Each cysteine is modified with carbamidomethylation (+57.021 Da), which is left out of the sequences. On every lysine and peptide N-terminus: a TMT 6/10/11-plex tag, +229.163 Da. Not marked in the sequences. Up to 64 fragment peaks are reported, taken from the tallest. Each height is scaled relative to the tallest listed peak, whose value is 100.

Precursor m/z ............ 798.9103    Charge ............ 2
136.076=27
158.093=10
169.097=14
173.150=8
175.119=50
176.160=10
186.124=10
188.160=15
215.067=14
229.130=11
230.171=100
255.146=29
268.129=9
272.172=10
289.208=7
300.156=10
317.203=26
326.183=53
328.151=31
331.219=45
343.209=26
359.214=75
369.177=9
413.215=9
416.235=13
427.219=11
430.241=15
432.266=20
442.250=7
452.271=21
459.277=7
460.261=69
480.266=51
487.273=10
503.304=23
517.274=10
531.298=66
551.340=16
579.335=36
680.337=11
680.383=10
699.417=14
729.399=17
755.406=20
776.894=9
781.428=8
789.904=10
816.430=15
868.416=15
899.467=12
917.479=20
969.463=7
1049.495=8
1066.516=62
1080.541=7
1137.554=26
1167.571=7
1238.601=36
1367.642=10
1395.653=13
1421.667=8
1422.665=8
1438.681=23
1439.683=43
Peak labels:
175.12	y1 +R
343.21	y3 +PA
430.24	y4 +S
517.27	y5 +S
680.34	y6 +Y
868.42	y8 +ST
969.46	y9 +T
1066.52	y10 +P
1137.55	y11 +A
1238.60	y12 +T
359.21	b1 +E
460.26	b2 +T
531.30	b3 +A
729.40	b5 +PT
816.43	b6 +S
917.48	b7 +T
1080.54	b8 +Y
1167.57	b9 +S
158.09	y1-NH3
229.13	y2-NH3
326.18	y3-NH3
413.22	y4-NH3
1049.50	y10-NH3
442.25	b2-H2O
899.47	b7-H2O
331.22	a1
432.27	a2
503.30	a3
789.90	parent-H2O(2+)
169.10	internal AP
136.08	imm. Y
230.17	cleaved tag
Proposed peptides: {"ETAPTSTYSSPAR": 0.99}
Elemental formula: C65[13C]4H110N17[15N]O25
Monoisotopic mass: 1595.7994 Da
Backbone bonds with an ion: 11 of 12
Source protein: Heat shock 70 kDa protein 12A (Hspa12a, Q8K0U4)
Position in protein: 15-27
Neutral mass: 1595.806 Da

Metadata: The sample analysed here came from Mus musculus. Recorded for this sample: material: spinal cord, Triton X-100 insoluble fraction; extract: 0.5% Triton X-100 insoluble fraction. The peptides result from digestion with trypsin. The peptides were measured on Orbitrap Fusion Lumos.